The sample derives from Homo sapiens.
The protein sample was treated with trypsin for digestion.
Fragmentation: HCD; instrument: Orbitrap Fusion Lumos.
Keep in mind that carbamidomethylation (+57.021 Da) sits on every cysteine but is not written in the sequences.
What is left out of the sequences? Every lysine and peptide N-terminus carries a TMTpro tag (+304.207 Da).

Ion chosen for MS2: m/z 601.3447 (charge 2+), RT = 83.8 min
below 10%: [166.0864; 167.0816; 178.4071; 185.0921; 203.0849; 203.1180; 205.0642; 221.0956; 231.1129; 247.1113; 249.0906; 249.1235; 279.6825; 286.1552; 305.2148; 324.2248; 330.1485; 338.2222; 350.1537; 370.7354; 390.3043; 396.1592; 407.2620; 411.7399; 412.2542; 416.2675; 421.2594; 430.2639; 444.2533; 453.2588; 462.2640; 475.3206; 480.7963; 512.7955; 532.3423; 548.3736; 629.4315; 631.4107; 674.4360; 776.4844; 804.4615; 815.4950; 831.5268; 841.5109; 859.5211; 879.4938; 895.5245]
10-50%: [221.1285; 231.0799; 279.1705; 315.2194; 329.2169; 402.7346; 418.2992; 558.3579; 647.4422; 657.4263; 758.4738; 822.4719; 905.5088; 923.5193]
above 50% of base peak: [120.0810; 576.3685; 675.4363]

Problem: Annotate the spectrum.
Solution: 279.1705 y2 +FL; 418.2992 b1 +I; 475.3206 b2 +G; 576.3685 b3 +T; 675.4363 b4 +V; 822.4719 b5 +M[Oxidation]; 923.5193 b6 +T; 558.3579 b3-H2O; 657.4263 b4-H2O; 758.4738 b5-CH4SO; 804.4615 b5-H2O; 859.5211 b6-CH4SO; 905.5088 b6-H2O; 390.3043 a1; 548.3736 a3; 647.4422 a4; 895.5245 a6; 221.0956 internal-M[Oxidation]T-CO; 221.1285 internal-TF-CO; 231.0799 internal-M[Oxidation]T-H2O; 231.1129 internal-TF-H2O; 247.1113 internal-VM[Oxidation]; 249.0906 internal-M[Oxidation]T; 249.1235 internal-TF; 396.1592 internal-M[Oxidation]TF; 120.0810 Imm-F; 305.2148 tag ion

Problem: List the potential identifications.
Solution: IGTVM[Oxidation]TFL 99%

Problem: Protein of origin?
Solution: D-dopachrome decarboxylase (DDT, P30046), residues 111 to 118.

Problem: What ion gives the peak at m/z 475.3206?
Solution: The ion observed at m/z 475.3206 is b2. It represents the first 2 residues (IG), charge 1+.